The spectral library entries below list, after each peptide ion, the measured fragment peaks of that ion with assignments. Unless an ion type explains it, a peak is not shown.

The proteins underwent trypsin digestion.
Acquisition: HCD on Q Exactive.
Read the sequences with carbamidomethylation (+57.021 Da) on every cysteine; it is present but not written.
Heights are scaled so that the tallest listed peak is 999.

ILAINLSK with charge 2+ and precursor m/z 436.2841
1) 84.081[13] imm(K-NH3)
2) 86.097[999] imm(L/I)
3) 87.056[24] imm(N)
4) 129.102[13] y1-H2O
5) 147.113[16] y1
6) 157.133[24] int(LA-CO)
7) 185.128[29] int(LA)
8) 199.180[357] a2
9) 200.139[11] int(IN-CO)
10) 227.175[85] b2
11) 228.134[28] int(IN)
12) 234.144[45] y2
13) 298.212[13] b3
14) 299.171[90] int(AIN)
15) 347.228[25] y3
16) 412.254[22] int(LAIN)
17) 461.271[34] y4
18) 574.354[25] y5
19) 645.391[136] y6
20) 758.475[42] y7
Chance of being right: 0.99

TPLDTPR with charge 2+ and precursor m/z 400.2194
1) 70.066[999] imm(P)
2) 74.061[240] a1
3) 86.097[302] imm(L/I)
4) 112.087[31] imm(R-NH3)
5) 158.093[17] y1-NH3
6) 171.113[345] a2
7) 175.119[101] y1
8) 181.097[32] b2-H2O
9) 183.149[285] int(PL-CO)
10) 199.108[133] b2
11) 211.144[101] int(PL)
12) 229.118[17] int(LD)
13) 255.145[66] y2-NH3
14) 272.171[74] y2
15) 294.181[16] b3-H2O
16) 312.191[17] b3
17) 326.172[35] int(PLD)
18) 340.690[24] y6-H2O^2
19) 349.695[522] y6^2
20) 356.193[10] y3-NH3
21) 373.219[256] y3
22) 391.215[30] prec-H2O^2
23) 470.235[27] y4-H2O
24) 488.246[390] y4
25) 601.330[350] y5
26) 698.383[56] y6
Chance of being right: 0.99

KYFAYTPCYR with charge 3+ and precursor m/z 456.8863
1) 112.087[26] imm(R-NH3)
2) 120.081[302] imm(F)
3) 133.043[36] imm(C(cam))
4) 136.076[968] imm(Y)
5) 158.092[44] y1-NH3
6) 175.119[217] y1
7) 191.118[26] int(FA-CO)
8) 219.113[43] int(FA)
9) 230.096[58] int(PC-CO)
10) 237.123[20] int(YT-CO)
11) 258.091[130] int(PC)
12) 264.170[31] a2
13) 265.118[25] int(YT)
14) 274.154[23] b2-H2O
15) 275.139[29] b2-NH3
16) 283.144[74] int(YF-CO)
17) 292.166[40] b2
18) 298.136[462] y4^2
19) 311.139[81] int(YF)
20) 321.155[36] y2-NH3
21) 338.182[123] y2
22) 348.660[24] y5^2
23) 382.176[111] int(YFA)
24) 421.223[43] b3-H2O
25) 439.234[51] b3
26) 481.186[52] y3-NH3
27) 482.277[35] a4
28) 493.242[29] b4-NH3
29) 498.213[329] y3
30) 510.271[212] b4
31) 578.238[58] y4-NH3
32) 595.266[999] y4
33) 645.339[80] a5
34) 673.334[224] b5
35) 696.312[61] y5
36) 841.363[25] y6-H2O
37) 912.406[28] y7-H2O
Chance of being right: 0.99

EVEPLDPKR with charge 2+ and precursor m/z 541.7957
1) 84.045[139] imm(E-H2O)
2) 84.081[168] imm(K-NH3)
3) 86.097[507] imm(L/I)
4) 102.055[478] a1
5) 175.119[336] y1
6) 183.149[388] int(PL-CO)
7) 201.123[861] a2
8) 209.092[56] int(EP-H2O)
9) 211.108[302] b2-H2O
10) 211.144[224] int(PL)
11) 226.155[49] int(PK)
12) 227.102[62] int(EP)
13) 229.118[380] b2
14) 326.171[177] int(VEP)
15) 340.150[42] b3-H2O
16) 358.161[34] b3
17) 363.218[491] y6^2
18) 383.240[55] y3-NH3
19) 400.266[999] y3
20) 418.734[231] y7-H2O^2
21) 427.741[19] y7^2
22) 437.203[65] b4-H2O
23) 515.293[216] y4
24) 532.792[51] prec-H2O^2
25) 628.377[90] y5
26) 708.405[29] y6-NH3
27) 725.429[766] y6
28) 836.461[42] y7-H2O
29) 854.472[177] y7
Chance of being right: 0.99